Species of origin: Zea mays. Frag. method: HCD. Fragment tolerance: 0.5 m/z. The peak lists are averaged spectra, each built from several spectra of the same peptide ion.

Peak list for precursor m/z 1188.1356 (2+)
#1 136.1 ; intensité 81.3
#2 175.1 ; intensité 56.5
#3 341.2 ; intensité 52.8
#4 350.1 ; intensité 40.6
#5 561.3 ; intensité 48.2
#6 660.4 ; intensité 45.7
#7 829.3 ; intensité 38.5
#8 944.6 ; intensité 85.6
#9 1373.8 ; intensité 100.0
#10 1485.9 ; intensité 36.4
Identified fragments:
  175.1 y1
  561.3 y4
  660.4 y5
  944.6 y8
  1485.9 y13
  136.1 imm(Y)
Assignment: LYEGLADQLTDIVVNAVLC[Carbamidomethyl]IR
How sure: strong, 90%
Other contenders: nothing close
Calculated mass: 2374.2566 Da; Matched intensity: 60%; Backbone bonds with an ion: 5 of 20